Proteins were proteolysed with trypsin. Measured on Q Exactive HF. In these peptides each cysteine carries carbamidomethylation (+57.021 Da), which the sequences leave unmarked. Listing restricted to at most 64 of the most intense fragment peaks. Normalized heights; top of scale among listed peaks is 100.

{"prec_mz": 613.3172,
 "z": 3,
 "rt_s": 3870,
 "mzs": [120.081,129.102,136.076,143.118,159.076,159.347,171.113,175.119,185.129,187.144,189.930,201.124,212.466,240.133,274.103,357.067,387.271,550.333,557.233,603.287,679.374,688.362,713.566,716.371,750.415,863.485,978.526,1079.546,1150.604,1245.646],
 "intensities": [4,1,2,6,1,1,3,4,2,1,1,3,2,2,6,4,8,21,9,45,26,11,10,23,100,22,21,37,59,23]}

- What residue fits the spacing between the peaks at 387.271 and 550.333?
  A residue mass of 163.063, that of tyrosine (Y), matches the observed gap of 163.062.

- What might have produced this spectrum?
  GLSADMLATDLAEYLVR
Match confidence: confident

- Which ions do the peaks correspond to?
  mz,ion
136.076,Y immonium
143.118,a2
159.076,int SA
171.113,b2
175.119,y1
185.129,int LA
201.124,int LS
240.133,b3-H2O
274.103,int SAD
387.271,y3
550.333,y4
557.233,b6-H2O
679.374,y5
750.415,y6
863.485,y7
978.526,y8
1150.604,y10